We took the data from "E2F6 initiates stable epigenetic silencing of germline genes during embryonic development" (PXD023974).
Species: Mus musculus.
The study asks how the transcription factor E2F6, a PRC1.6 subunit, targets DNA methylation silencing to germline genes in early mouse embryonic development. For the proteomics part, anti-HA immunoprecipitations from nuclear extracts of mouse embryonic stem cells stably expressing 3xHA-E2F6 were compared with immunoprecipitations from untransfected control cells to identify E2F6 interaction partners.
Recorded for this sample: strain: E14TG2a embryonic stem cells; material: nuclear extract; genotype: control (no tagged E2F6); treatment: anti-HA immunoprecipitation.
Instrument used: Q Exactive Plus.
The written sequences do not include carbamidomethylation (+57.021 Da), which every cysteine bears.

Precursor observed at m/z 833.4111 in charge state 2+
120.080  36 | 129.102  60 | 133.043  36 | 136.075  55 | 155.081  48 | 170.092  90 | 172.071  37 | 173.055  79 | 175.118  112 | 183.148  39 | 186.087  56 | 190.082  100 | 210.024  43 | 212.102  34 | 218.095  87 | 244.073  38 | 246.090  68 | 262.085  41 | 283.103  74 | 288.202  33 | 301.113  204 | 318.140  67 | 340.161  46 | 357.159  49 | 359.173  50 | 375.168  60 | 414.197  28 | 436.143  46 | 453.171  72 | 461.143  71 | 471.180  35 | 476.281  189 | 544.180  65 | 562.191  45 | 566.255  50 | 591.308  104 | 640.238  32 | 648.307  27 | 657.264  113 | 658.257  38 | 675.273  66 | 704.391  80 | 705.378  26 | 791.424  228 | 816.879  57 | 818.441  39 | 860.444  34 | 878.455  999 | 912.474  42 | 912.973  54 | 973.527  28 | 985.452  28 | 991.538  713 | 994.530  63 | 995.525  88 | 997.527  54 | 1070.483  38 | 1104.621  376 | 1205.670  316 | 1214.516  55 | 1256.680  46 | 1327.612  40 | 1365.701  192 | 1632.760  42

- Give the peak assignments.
  133.043 is C(cam) immonium; 173.055 is b2; 175.118 is y1; 186.087 is internal GQ; 244.073 is internal CT-H2O; 262.085 is internal CT; 283.103 is b3-H2O; 288.202 is y2; 301.113 is b3; 357.159 is internal CTL-H2O; 375.168 is internal CTL; 461.143 is b4; 476.281 is y4; 544.180 is b5-H2O; 562.191 is b5; 591.308 is y5; 657.264 is b6-H2O; 658.257 is b6-H2O isotope; 675.273 is b6; 704.391 is y6; 791.424 is y7; 860.444 is y8-H2O; 878.455 is y8; 973.527 is y9-H2O; 991.538 is y9; 1104.621 is y10; 1205.670 is y11; 1365.701 is y12

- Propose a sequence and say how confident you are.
  DGQCTLISSLDSTLR
ID confidence: 99%

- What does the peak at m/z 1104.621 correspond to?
  The signal at m/z 1104.621 corresponds to y10, namely the last 10 residues (LISSLDSTLR), charge 1+.

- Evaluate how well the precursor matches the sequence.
  Theoretical m/z = 833.4093, thus error = +2.2 ppm.